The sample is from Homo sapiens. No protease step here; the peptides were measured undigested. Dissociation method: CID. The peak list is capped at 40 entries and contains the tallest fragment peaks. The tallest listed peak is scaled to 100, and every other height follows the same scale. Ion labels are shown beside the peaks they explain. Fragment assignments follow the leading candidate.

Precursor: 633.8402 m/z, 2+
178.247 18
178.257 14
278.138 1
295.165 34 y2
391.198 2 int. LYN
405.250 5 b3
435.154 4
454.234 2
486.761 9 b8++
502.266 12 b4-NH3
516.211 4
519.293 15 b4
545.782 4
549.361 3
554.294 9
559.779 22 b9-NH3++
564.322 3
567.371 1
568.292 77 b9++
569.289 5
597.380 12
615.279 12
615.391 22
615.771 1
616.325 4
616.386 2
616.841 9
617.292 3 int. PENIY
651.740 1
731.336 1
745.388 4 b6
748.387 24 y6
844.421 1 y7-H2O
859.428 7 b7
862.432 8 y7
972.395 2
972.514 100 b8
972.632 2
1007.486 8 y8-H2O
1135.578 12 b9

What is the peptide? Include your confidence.
KLYNPENIYL
Assignment confidence: near certain

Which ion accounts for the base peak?
The peak at m/z 972.514 is b8: the first 8 residues (KLYNPENI), charge 1+.

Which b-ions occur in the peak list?
b3, b4, b6, b7, b8 and b9.

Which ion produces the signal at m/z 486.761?
The identity of the m/z 486.761 peak is b8++: the first 8 residues (KLYNPENI), charge 2+.